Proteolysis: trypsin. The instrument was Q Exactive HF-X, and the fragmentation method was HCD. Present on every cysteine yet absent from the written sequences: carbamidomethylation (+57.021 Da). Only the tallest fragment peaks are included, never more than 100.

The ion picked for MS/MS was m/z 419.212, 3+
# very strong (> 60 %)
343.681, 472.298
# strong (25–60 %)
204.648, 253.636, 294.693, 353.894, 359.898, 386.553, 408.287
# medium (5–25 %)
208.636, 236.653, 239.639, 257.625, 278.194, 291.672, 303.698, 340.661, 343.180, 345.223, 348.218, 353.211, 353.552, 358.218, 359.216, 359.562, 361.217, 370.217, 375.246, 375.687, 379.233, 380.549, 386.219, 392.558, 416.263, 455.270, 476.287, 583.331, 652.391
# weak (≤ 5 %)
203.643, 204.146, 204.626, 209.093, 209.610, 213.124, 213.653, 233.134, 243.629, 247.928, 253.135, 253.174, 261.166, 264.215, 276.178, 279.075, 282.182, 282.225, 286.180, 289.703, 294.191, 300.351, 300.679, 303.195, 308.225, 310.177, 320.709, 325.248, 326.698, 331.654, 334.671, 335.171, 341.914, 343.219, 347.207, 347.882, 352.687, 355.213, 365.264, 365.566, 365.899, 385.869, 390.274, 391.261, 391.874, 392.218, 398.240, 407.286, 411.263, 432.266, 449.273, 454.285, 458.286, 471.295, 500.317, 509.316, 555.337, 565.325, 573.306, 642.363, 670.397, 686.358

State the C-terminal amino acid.
R = arginine.

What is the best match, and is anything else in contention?
R(+6)R(+6)T(ph)PT(ph)PPPR(+6)
Chance of being right: 0.99

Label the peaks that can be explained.
472.30 (y(4)); 343.68 (b(5)-98^2); 204.65 (b(3)-98^2); 386.55 (prec-98^3); 253.64 (b(3)^2); 408.29 (b(3)-98); 375.25 (y(3)); 652.39 (y(6)-98); 278.19 (y(2)); 236.65 (y(4)^2); 455.27 (y(4)-17); 358.22 (y(3)-17); 375.69 (y(6)^2); 326.70 (y(6)-98^2); 555.34 (y(5)-98); 253.17 (b(4)-98^2); 686.36 (b(5)-98); 308.23 (b(2)-17); 279.08 (int. T(ph)P); 261.17 (y(2)-17); 454.29 (y(4)-18); 325.25 (b(2))